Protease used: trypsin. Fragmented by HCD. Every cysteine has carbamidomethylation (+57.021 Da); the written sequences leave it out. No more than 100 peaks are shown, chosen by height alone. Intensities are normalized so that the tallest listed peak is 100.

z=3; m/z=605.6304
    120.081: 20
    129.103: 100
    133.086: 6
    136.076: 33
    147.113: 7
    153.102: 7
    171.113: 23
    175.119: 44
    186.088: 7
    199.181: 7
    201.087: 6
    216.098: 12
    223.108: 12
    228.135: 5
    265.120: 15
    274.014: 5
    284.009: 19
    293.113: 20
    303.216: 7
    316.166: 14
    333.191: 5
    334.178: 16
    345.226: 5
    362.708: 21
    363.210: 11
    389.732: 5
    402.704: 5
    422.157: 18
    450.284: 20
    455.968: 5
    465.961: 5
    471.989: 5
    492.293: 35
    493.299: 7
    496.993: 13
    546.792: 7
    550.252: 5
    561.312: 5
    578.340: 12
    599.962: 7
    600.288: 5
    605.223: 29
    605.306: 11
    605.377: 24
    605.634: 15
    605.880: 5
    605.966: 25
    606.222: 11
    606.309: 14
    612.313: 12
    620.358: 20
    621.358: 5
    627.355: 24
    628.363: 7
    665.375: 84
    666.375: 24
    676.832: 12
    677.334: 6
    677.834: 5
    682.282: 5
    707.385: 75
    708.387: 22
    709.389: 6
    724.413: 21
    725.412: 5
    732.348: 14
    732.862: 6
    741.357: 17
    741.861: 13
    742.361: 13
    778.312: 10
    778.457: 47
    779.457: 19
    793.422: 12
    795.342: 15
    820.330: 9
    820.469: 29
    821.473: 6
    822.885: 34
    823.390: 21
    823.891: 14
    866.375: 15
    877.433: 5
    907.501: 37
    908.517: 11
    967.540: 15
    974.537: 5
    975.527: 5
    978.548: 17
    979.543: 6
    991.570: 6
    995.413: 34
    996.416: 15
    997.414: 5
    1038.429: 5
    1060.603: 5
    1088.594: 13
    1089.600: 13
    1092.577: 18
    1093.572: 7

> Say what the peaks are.
y1 +R (175.119), y2 +K (303.216), y3 +F (450.284), y4 +Q (578.340), y5 +S (665.375), y5 2+ (333.191), y6 +I (778.457), y6 2+ (389.732), y7 +E (907.501), y8 +A (978.548), y9 +N (1092.577), y9 2+ (546.792), y10 2+ +M (612.313), y11 2+ +E (676.832), y12 2+ +E (741.357), y13 2+ +Y (822.885), b1 +(+42.01)-K (171.113), b2 +Y (334.178), y4-NH3 (561.312), y12-H2O 2+ (732.348), b2-H2O (316.166), b3-H2O 2+ (223.108), b6-NH3 (820.330), prec-NH3 3+ (599.962), prec 3+ (605.634), int NA (186.088), int AE (201.087), int SQ (216.098), int YE-CO (265.120), int YE (293.113), int YEE (422.157), imm. F (120.081), imm. Y (136.076), prec 3+ iso1 (605.966), y5 iso1 (666.375), y11 2+ iso1 (677.334), y11 2+ iso2 (677.834), y12 2+ iso1 (741.861), y12 2+ iso2 (742.361), y6 iso1 (779.457), y13 2+ iso1 (823.390), y13 2+ iso2 (823.891), y8 iso1 (979.543), y9 iso1 (1093.572)

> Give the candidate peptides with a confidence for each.
(+42.01)-KYEEMNAEISQFKR
Conf.: confident

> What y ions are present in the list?
y1, y2, y3, y4, y5, y6, y7, y8, y9, y10, y11, y12 and y13.

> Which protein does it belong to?
Guanylate-binding protein 6 (GBP6, Q6ZN66), residues 567 to 580.

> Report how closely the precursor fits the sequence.
theoretical_mz=605.6296; error=+1.4 ppm.